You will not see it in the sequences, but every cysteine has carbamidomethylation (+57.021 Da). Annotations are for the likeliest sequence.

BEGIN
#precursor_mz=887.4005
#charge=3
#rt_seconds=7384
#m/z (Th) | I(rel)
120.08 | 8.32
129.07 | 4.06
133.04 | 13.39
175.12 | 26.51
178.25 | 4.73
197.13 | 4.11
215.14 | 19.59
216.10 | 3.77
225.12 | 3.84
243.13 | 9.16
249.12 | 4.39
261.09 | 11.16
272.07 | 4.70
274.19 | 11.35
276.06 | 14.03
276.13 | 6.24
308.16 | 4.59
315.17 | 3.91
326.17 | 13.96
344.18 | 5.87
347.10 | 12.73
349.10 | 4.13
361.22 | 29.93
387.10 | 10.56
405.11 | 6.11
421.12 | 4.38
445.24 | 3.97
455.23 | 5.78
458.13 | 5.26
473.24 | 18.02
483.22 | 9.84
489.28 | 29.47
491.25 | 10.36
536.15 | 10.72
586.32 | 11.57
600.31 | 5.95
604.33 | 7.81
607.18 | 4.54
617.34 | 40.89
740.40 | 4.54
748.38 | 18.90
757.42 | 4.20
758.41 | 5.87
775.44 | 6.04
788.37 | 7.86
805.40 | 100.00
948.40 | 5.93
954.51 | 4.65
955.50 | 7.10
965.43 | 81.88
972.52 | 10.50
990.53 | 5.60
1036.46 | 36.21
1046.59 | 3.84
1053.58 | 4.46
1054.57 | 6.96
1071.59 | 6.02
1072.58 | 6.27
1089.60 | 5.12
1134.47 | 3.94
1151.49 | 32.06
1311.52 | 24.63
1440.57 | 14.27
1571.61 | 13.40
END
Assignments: 175.12 (y1); 274.19 (y2); 361.22 (y3); 489.28 (y4); 617.34 (y5); 748.38 (y6); 805.40 (y7); 965.43 (y8); 483.22 (y8 2+); 1036.46 (y9); 1151.49 (y10); 1311.52 (y11); 1440.57 (y12); 1571.61 (y13); 243.13 (b2); 344.18 (b3); 491.25 (b4); 604.33 (b5); 775.44 (b6); 445.24 (b7 2+); 990.53 (b8); 1089.60 (b9); 600.31 (y5-NH3); 788.37 (y7-NH3); 948.40 (y8-NH3); 1134.47 (y10-NH3); 225.12 (b2-H2O); 326.17 (b3-H2O); 473.24 (b4-H2O); 586.32 (b5-H2O); 757.42 (b6-H2O); 758.41 (b6-NH3); 972.52 (b8-H2O); 1071.59 (b9-H2O); 215.14 (a2); 216.10 (int NT); 249.12 (int TF); 261.09 (int ME); 276.06 (int CD); 315.17 (int NTV); 347.10 (int CDA); 349.10 (int CGM); 387.10 (int ECD-H2O); 405.11 (int ECD); 421.12 (int MEC); 536.15 (int MECD); 120.08 (immonium F); 133.04 (immonium C(cam))
Assignment: EITFLK[Carbamyl]NTVMECDACGMQQSVR - probable, 90%
Theoretical neutral mass: 2659.1863 Da
Bond coverage: 20 of 21
Source protein: Cartilage oligomeric matrix protein (COMP, P49747)
Protein positions: 58-79
Order taken from the database: E1-I2

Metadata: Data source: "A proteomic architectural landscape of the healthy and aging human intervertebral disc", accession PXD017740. Sample species: Homo sapiens. Sample details: material: intervertebral disc; extract: 4M guanidine hydrochloride extract, tryptic peptides; fraction: high pH reversed-phase fraction 2. Digestion: trypsin. For these measurements the instrument was Orbitrap Fusion Lumos and fragmentation was done by HCD.